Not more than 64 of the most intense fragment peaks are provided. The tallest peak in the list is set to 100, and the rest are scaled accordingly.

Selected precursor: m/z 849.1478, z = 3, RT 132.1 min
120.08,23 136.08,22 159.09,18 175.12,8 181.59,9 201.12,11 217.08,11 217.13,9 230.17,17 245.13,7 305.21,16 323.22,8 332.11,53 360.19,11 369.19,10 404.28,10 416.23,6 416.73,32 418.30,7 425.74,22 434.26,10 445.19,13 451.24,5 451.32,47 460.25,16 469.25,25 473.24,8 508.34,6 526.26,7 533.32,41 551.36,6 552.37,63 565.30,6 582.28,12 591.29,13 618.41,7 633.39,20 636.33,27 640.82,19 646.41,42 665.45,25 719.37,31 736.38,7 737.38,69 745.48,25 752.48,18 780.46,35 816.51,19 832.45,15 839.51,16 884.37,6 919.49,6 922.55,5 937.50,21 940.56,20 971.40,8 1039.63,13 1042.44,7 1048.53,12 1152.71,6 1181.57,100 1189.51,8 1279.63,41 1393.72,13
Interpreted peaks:
- y1 +K[+304.2071], 451.32
- y2 +T, 552.37
- y3 +L, 665.45
- y4 +S, 752.48
- y5 +S, 839.51
- y6 +T, 940.56
- y7 +V, 1039.63
- y8 +I, 1152.71
- b1 +[+304.2071]-E, 434.26
- b2 +M, 565.30
- b3 +A, 636.33
- b4 +T, 737.38
- b6 +IS, 937.50
- b8 +ED, 1181.57
- b10 +VI, 1393.72
- y6-18, 922.55
- b4-18, 719.37
- b5-18, 832.45
- b6-18, 919.49
- b7-18, 1048.53
- int. IS, 201.12
- int. SE, 217.08
- int. SED, 332.11
- int. ISED, 445.19
- tag ion, 305.21
Likeliest peptide: [+304.2071]-EMATISEDVIIVTSSLTK[+304.2071] (confident)
PTMs: a TMTpro tag on the N-terminus and a TMTpro tag on K18 | Theoretical neutral mass: 2544.4218 Da | Precursor error: -0.1 ppm | Cleavages seen: 14 of 17 | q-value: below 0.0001 | From protein: Coatomer subunit gamma-2 (Copg2, Q9QXK3) | Protein positions: 94-111 | Species: Mus musculus | Precursor neutral mass: 2544.422 Da | Order taken from the database: I5-S6, E7-D8, V9-I10

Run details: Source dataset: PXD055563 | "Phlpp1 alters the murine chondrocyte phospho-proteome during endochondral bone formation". The sample material stems from Mus musculus. Sample details: material: chondrocytes; extract: total protein (unenriched); fraction: 06. The peptides result from digestion with trypsin. For these measurements the instrument was Orbitrap Fusion Lumos.